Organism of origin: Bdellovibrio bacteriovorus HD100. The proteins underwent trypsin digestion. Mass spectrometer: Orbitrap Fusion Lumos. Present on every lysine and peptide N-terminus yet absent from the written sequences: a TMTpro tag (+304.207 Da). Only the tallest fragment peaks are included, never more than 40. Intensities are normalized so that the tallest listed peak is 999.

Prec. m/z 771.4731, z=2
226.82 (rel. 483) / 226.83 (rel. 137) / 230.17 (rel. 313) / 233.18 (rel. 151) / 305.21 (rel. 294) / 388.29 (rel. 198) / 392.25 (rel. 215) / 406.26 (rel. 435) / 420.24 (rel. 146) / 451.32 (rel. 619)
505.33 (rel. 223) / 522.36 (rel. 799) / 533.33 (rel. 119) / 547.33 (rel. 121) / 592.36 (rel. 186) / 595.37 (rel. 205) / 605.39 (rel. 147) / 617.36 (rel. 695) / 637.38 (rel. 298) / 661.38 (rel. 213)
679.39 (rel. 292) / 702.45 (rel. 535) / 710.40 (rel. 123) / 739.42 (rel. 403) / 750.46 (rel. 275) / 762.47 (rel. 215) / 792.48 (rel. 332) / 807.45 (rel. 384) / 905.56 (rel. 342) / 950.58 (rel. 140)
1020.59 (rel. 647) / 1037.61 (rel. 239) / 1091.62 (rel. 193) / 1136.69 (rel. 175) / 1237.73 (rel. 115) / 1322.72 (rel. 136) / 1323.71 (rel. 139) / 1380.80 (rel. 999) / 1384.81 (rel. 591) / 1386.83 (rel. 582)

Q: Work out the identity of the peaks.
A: {"451.32": "y1", "522.36": "y2", "637.38": "y3", "750.46": "y4", "950.58": "y6", "1037.61": "y7", "1136.69": "y8", "406.26": "b1", "505.33": "b2", "592.36": "b3", "679.39": "b4", "792.48": "b5", "905.56": "b6", "1020.59": "b7", "1091.62": "b8", "661.38": "b4-H2O", "762.47": "parent-H2O^2", "305.21": "intact tag"}

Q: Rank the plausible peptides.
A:
1. TVSSLLDAK, probability 99%